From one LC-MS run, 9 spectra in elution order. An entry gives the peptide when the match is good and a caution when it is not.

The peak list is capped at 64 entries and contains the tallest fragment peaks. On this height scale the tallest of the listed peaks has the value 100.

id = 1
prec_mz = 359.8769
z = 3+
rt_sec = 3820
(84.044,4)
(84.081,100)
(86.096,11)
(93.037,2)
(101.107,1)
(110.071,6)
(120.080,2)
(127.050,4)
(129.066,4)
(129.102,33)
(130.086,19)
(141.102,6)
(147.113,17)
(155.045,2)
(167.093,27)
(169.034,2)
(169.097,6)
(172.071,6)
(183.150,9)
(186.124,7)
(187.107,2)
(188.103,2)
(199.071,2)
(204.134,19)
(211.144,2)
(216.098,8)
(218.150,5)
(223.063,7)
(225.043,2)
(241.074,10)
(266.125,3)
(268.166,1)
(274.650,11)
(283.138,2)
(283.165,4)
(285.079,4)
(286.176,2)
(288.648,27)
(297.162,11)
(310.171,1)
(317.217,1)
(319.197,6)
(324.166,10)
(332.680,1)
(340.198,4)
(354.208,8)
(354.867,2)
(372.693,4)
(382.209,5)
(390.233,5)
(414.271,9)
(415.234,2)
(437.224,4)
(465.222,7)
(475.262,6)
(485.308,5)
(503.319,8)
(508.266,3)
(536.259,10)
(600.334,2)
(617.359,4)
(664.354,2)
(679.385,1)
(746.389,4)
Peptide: KGNVH[+57.0215]APIGK (prob. 90%)
PTMs: carbamidomethylation on H5; Chemical formula: C47H80N16O13
Peak labels: 147.113 -> y1, 204.134 -> y2, 317.217 -> y3, 414.271 -> y4, 485.308 -> y5, 679.385 -> y6, 340.198 -> y6²⁺, 475.262 -> y9²⁺, 186.124 -> b2, 297.162 -> b5²⁺, 664.354 -> b6, 332.680 -> b6²⁺, 129.102 -> y1-H2O, 130.086 -> y1-NH3, 187.107 -> y2-NH3, 169.097 -> b2-NH3, 283.138 -> b3-NH3, 382.209 -> b4-NH3, 288.648 -> b5-NH3²⁺, 324.166 -> b6-NH3²⁺, 372.693 -> b7-NH3²⁺, 101.107 -> a1, 268.166 -> int. PIG, 465.222 -> int. GNVH[+57.0215], 84.081 -> imm. K-NH3, 86.096 -> imm. L/I, 110.071 -> imm. H

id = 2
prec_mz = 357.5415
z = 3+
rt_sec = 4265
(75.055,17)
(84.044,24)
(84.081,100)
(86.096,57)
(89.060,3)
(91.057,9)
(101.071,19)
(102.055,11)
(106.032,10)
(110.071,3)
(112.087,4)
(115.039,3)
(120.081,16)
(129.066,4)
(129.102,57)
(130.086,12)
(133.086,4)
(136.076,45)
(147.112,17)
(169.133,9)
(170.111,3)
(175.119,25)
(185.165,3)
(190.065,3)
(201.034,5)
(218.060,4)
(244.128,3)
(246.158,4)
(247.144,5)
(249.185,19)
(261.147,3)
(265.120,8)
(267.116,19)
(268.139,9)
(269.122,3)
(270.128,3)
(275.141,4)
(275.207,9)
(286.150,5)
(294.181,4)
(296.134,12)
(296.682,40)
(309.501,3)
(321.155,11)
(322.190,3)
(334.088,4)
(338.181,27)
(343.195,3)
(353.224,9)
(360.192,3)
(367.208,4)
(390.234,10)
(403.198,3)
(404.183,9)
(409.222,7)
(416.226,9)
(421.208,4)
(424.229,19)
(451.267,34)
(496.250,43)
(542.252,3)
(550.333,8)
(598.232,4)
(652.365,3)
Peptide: TH[+57.0215]KPVIYR (prob. 65%); or [+57.0215]-THKPVIYR (prob. 5%)
Too few site-determining ions to place the modification firmly.
Peak labels under the best match: 175.119 -> y1, 338.181 -> y2, 451.267 -> y3, 550.333 -> y4, 296.134 -> b2, 424.229 -> b3, 261.147 -> b4²⁺, 321.155 -> y2-NH3, 268.139 -> a2, 84.081 -> imm. K-NH3, 86.096 -> imm. L/I, 110.071 -> imm. H, 112.087 -> imm. R-NH3, 136.076 -> imm. Y

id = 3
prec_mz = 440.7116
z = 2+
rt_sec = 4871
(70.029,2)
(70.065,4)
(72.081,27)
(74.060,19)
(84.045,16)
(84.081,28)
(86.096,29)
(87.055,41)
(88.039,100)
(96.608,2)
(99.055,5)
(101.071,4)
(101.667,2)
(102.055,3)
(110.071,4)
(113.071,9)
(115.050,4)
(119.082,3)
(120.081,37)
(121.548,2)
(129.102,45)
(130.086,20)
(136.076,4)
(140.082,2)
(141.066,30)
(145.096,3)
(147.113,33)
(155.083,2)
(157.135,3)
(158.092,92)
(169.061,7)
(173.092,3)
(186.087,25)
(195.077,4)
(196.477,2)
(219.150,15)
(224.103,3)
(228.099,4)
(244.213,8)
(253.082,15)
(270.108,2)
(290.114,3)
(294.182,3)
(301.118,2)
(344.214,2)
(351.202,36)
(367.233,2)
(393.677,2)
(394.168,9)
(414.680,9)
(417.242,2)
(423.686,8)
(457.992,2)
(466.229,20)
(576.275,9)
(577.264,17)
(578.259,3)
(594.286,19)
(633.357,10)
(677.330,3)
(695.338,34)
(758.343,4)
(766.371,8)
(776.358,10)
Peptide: NATQN[+0.9840]GFK (prob. 99%)
PTMs: deamidation on N5; Chemical formula: C37H57N11O14
Peak labels: 147.113 -> y1, 294.182 -> y2, 351.202 -> y3, 466.229 -> y4, 594.286 -> y5, 695.338 -> y6, 766.371 -> y7, 186.087 -> b2, 129.102 -> y1-H2O, 130.086 -> y1-NH3, 577.264 -> y5-NH3, 677.330 -> y6-H2O, 169.061 -> b2-NH3, 270.108 -> b3-NH3, 87.055 -> a1, 158.092 -> a2, 145.096 -> int. AT-CO, 155.083 -> int. AT-H2O, 173.092 -> int. AT, 74.060 -> imm. T, 84.045 -> imm. Q-NH3, 84.081 -> imm. K-NH3, 101.071 -> imm. Q, 120.081 -> imm. F

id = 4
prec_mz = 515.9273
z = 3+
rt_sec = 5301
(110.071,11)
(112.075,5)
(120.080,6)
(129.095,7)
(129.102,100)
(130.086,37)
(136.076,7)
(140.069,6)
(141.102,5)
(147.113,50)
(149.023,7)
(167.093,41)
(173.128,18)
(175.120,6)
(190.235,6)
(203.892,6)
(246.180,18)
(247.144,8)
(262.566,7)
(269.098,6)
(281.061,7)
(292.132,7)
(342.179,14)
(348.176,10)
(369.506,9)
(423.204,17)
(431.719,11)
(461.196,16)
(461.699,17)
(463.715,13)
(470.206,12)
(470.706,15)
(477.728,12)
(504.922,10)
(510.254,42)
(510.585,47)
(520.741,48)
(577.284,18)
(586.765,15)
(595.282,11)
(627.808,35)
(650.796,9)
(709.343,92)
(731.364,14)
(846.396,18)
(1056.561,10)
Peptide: KYTIH[+57.0215]DENNQVK (prob. 75%)
Peak labels: 147.113 -> y1, 246.180 -> y2, 731.364 -> y6, 846.396 -> y7, 520.741 -> y8²⁺, 577.284 -> y9²⁺, 627.808 -> y10²⁺, 709.343 -> y11²⁺, 586.765 -> b9²⁺, 650.796 -> b10²⁺, 129.102 -> y1-H2O, 130.086 -> y1-NH3, 342.179 -> b5-NH3²⁺, 463.715 -> b7-H2O²⁺, 510.254 -> precursor-NH3³⁺, 110.071 -> imm. H, 136.076 -> imm. Y, 510.585 -> precursor-NH3³⁺+i

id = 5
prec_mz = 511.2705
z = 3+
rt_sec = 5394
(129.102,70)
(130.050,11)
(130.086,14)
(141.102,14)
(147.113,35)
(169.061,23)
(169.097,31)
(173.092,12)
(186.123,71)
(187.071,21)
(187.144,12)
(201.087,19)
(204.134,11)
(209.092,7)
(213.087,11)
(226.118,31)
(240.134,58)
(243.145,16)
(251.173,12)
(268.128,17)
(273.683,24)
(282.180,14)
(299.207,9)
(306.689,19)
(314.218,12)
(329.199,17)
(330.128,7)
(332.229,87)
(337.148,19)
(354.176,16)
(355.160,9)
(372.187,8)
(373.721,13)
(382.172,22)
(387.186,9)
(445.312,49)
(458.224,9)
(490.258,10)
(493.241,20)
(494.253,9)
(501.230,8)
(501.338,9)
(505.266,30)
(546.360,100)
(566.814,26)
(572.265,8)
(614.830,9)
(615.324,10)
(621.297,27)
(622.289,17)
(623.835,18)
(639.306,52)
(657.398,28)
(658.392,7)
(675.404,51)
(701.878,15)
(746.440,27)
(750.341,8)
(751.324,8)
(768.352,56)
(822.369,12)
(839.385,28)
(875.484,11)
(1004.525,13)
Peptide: EGVNKEEAETIK[+57.0215]K (prob. 75%)
Peak labels: 147.113 -> y1, 332.229 -> y2, 445.312 -> y3, 546.360 -> y4, 273.683 -> y4²⁺, 675.404 -> y5, 746.440 -> y6, 373.721 -> y6²⁺, 875.484 -> y7, 1004.525 -> y8, 566.814 -> y9²⁺, 623.835 -> y10²⁺, 701.878 -> y12²⁺, 187.071 -> b2, 129.102 -> y1-H2O, 130.086 -> y1-NH3, 314.218 -> y2-H2O, 657.398 -> y5-H2O, 329.199 -> y5-H2O²⁺, 494.253 -> y8-NH3²⁺, 614.830 -> y10-H2O²⁺, 615.324 -> y10-NH3²⁺, 169.061 -> b2-H2O, 268.128 -> b3-H2O, 382.172 -> b4-H2O, 639.306 -> b6-H2O, 768.352 -> b7-H2O, 839.385 -> b8-H2O, 505.266 -> precursor-H2O³⁺, 173.092 -> int. EA-CO, 201.087 -> int. EA, 243.145 -> int. NK, 299.207 -> int. IK[+57.0215], 330.128 -> int. EEA, 354.176 -> int. NKE-H2O, 372.187 -> int. NKE, 387.186 -> int. KEE, 458.224 -> int. KEEA, 501.230 -> int. NKEE

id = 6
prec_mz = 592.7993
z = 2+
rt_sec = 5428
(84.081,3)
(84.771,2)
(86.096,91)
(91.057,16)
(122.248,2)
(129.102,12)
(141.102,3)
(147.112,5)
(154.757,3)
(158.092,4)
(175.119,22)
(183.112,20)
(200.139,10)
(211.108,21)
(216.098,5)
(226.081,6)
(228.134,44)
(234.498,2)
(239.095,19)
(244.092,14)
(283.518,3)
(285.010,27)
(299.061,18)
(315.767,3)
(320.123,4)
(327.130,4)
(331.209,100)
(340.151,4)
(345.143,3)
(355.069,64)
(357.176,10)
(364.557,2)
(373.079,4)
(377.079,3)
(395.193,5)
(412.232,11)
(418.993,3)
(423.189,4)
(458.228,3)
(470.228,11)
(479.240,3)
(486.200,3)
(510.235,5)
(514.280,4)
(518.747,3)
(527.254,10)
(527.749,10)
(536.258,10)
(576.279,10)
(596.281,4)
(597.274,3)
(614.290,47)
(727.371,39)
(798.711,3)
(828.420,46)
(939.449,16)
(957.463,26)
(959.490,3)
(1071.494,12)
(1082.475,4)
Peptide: LNETLSDH[+57.0215]AK (prob. 75%)
Peak labels: 147.112 -> y1, 412.232 -> y3, 527.254 -> y4, 614.290 -> y5, 727.371 -> y6, 828.420 -> y7, 957.463 -> y8, 479.240 -> y8²⁺, 1071.494 -> y9, 536.258 -> y9²⁺, 228.134 -> b2, 357.176 -> b3, 458.228 -> b4, 129.102 -> y1-H2O, 510.235 -> y4-NH3, 596.281 -> y5-H2O, 939.449 -> y8-H2O, 470.228 -> y8-H2O²⁺, 527.749 -> y9-NH3²⁺, 211.108 -> b2-NH3, 340.151 -> b3-NH3, 200.139 -> a2, 216.098 -> int. NE-CO, 226.081 -> int. NE-H2O, 244.092 -> int. NE, 84.081 -> imm. K-NH3, 86.096 -> imm. L/I

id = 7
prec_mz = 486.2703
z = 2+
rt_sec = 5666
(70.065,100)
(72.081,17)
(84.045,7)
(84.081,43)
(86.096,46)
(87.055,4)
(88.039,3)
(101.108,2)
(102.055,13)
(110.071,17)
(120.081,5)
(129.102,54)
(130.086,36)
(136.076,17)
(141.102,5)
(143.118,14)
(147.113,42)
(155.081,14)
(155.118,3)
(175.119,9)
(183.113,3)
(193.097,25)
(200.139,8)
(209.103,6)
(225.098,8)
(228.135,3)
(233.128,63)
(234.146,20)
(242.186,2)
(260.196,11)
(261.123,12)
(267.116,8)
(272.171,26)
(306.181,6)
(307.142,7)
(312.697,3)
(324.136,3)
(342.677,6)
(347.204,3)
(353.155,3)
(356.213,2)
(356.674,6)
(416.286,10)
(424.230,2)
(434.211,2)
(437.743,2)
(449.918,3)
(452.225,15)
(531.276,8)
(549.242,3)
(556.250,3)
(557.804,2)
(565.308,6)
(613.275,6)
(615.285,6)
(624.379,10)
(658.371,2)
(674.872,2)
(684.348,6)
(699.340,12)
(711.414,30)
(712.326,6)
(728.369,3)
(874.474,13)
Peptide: PYSHAGVLK (prob. 99%)
PTMs: none; Chemical formula: C45H70N12O12
Peak labels: 147.113 -> y1, 260.196 -> y2, 416.286 -> y4, 624.379 -> y6, 312.697 -> y6²⁺, 711.414 -> y7, 356.213 -> y7²⁺, 874.474 -> y8, 437.743 -> y8²⁺, 261.123 -> b2, 556.250 -> b5, 613.275 -> b6, 307.142 -> b6²⁺, 356.674 -> b7²⁺, 129.102 -> y1-H2O, 130.086 -> y1-NH3, 242.186 -> y2-H2O, 347.204 -> y7-H2O²⁺, 233.128 -> a2, 209.103 -> int. HA, 225.098 -> int. SH, 228.135 -> int. AGV, 353.155 -> int. SHAG, 70.065 -> imm. P, 72.081 -> imm. V, 84.081 -> imm. K-NH3, 86.096 -> imm. L/I, 101.108 -> imm. K, 110.071 -> imm. H, 136.076 -> imm. Y

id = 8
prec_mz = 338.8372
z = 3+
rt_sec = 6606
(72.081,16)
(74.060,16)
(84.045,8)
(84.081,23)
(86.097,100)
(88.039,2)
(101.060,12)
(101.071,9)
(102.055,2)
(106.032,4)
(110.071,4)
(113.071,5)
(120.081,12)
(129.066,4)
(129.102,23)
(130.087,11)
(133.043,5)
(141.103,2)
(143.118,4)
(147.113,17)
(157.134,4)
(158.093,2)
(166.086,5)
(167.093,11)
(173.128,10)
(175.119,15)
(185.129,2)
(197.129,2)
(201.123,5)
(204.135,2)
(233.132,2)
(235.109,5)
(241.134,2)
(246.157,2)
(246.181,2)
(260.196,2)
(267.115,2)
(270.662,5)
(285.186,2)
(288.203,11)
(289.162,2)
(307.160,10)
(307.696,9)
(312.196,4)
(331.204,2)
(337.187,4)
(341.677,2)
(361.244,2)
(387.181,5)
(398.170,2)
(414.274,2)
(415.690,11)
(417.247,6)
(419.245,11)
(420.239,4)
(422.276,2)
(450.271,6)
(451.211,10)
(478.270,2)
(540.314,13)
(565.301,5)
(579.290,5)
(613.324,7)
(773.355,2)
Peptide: IAGC[+57.0215]H[+57.0215]MIR (prob. 75%)
Peak labels: 175.119 -> y1, 288.203 -> y2, 419.245 -> y3, 613.324 -> y4, 773.355 -> y5, 387.181 -> y5²⁺, 415.690 -> y6²⁺, 451.211 -> y7²⁺, 185.129 -> b2, 158.093 -> y1-NH3, 157.134 -> a2, 86.097 -> imm. L/I, 110.071 -> imm. H, 133.043 -> imm. C(cam)

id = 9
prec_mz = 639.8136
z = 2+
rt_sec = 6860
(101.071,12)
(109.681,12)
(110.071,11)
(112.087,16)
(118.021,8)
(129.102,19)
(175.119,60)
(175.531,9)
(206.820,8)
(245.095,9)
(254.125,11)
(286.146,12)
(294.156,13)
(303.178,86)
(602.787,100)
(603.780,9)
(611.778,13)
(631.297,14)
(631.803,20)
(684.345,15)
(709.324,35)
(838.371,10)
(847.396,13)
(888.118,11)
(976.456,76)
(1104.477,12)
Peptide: [+57.0215]-NRIENYEQR (prob. 30%); or NRIE[+57.0215]NYEQR (prob. 15%)
Too few site-determining ions to place the modification firmly.
Peak labels under the best match: 175.119 -> y1, 303.178 -> y2, 709.324 -> y5, 838.371 -> y6, 684.345 -> b5, 847.396 -> b6, 976.456 -> b7, 286.146 -> y2-NH3, 631.297 -> precursor-NH3²⁺, 101.071 -> imm. Q, 112.087 -> imm. R-NH3, 631.803 -> precursor-NH3²⁺+i

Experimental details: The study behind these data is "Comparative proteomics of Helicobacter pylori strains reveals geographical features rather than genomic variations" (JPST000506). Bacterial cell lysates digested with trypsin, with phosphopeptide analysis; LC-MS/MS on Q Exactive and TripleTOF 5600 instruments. Recorded for this sample: organism: Helicobacter pylori. Proteins were digested with trypsin.